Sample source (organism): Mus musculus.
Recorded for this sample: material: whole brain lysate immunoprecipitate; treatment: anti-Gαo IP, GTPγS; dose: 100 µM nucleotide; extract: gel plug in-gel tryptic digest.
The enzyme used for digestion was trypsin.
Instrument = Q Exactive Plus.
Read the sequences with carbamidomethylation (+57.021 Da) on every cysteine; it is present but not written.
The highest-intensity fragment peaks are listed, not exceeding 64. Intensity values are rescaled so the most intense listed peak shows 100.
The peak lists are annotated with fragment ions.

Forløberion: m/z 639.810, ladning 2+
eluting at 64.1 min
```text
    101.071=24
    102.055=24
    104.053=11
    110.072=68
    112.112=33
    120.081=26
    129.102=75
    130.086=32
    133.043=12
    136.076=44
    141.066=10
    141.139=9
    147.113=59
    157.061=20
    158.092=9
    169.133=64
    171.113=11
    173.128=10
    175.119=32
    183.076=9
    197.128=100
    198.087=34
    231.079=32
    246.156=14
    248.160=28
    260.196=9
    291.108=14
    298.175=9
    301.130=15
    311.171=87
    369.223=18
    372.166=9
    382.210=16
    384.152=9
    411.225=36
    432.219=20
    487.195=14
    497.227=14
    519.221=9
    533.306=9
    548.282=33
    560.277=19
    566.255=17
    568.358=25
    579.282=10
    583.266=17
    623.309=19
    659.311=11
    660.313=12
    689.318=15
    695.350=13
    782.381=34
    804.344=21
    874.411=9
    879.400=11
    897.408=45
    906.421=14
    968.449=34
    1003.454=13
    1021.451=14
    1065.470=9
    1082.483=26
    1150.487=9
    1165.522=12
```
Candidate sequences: no confident match